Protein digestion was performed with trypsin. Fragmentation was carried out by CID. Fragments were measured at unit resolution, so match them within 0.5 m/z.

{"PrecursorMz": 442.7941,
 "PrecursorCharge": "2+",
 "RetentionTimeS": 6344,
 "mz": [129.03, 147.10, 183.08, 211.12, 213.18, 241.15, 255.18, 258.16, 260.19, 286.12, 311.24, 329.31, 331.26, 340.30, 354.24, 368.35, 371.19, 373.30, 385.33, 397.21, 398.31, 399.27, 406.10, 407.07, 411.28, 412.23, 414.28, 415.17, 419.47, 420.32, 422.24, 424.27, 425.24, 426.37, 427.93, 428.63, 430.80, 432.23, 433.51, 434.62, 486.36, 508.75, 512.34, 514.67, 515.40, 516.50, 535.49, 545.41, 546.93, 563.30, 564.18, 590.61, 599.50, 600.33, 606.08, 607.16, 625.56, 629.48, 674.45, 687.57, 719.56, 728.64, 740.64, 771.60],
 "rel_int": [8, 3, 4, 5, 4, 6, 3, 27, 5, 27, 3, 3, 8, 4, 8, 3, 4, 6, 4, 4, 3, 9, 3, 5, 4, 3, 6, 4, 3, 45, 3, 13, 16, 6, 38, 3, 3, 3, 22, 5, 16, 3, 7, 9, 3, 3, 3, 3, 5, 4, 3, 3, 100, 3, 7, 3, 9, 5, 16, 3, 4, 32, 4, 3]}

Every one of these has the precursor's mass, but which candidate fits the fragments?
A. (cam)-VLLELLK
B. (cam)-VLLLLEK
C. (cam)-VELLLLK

C fits best. Matched b and y ions: 6 for A, 2 for B and 10 for C.

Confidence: fairly high
Peaks accounted for:
| m/z | ion |
|---|---|
| 129.03 | a1 or y1-H2O |
| 147.10 | y1 |
| 258.16 | a2 |
| 260.19 | y2 |
| 286.12 | b2 |
| 371.19 | a3 |
| 373.30 | y3 |
| 399.27 | b3 |
| 486.36 | y4 |
| 512.34 | b4 |
| 599.50 | y5 |
| 600.33 | y5 iso1 |
| 625.56 | b5 |
| 728.64 | y6 |